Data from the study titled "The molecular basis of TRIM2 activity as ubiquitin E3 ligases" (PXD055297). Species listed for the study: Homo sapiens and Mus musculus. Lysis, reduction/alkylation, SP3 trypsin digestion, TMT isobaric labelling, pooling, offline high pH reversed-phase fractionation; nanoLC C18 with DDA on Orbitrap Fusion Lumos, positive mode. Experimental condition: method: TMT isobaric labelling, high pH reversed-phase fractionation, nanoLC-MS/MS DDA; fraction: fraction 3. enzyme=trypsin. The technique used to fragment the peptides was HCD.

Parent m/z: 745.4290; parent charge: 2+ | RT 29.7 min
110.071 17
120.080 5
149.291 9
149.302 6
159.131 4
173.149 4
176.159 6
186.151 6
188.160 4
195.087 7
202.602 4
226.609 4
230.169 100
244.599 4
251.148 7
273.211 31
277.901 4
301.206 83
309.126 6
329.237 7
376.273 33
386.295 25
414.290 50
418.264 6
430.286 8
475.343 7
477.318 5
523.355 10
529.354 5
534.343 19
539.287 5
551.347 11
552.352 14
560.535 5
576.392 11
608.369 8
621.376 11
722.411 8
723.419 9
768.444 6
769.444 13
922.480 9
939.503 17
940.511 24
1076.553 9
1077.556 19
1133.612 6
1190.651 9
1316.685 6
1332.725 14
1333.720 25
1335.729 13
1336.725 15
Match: (+229.16)-AIHGNFSGTK(+229.16)
Conf.: firm, 99%
Formula: C61[13C]8H110N16[15N]2O18
Error: -1.3 ppm
Matched intensity: 63%
Backbone bonds with an ion: 9 of 9
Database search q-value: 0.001
Annotation: 110.071 (imm. H); 120.080 (imm. F); 195.087 (internal HG); 230.169 (intact tag); 251.148 (internal IH); 273.211 (a1+); 301.206 (b1+); 309.126 (internal HGN); 376.273 (y1+); 386.295 (a2+); 414.290 (b2+); 477.318 (y2+); 523.355 (a3+); 534.343 (y3+); 551.347 (b3+); 608.369 (b4+); 621.376 (y4+); 722.411 (b5+); 768.444 (y5+); 922.480 (y7-NH3+); 939.503 (y7+); 1076.553 (y8+)